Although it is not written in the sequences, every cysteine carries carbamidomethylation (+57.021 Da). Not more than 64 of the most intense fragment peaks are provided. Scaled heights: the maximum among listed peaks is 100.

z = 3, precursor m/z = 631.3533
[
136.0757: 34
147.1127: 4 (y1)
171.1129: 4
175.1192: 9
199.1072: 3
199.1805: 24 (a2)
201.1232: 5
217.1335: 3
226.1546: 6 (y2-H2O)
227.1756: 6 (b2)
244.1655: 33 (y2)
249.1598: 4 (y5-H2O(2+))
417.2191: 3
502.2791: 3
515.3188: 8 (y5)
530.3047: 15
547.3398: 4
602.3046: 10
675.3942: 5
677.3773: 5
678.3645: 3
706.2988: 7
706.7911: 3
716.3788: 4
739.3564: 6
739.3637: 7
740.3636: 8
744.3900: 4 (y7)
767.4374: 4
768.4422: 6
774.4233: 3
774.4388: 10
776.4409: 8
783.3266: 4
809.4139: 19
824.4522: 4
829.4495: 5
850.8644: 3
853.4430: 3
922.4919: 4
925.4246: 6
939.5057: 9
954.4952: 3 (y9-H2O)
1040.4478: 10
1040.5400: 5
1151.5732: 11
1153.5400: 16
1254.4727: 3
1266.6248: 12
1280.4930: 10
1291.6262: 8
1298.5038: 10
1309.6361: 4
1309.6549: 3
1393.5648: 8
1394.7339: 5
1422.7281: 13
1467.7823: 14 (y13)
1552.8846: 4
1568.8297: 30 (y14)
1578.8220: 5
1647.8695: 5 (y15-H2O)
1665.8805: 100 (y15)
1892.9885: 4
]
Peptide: LLPTIRPEDINDTGLPK
How sure: good
PTMs: none | Molecular formula: C84H142N22O27 | Calculated monoisotopic mass: 1891.0415 Da | Protein match: Rac GTPase-activating protein 1-like (NEMVEDRAFT_v1g238395, A7RHX5)

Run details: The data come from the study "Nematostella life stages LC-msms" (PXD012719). Organism of origin: Nematostella vectensis. Protein cleavage by trypsin. Which instrument? Q Exactive. Multiply charged fragments may be listed at their singly charged m/z, since the data were charge-deconvoluted.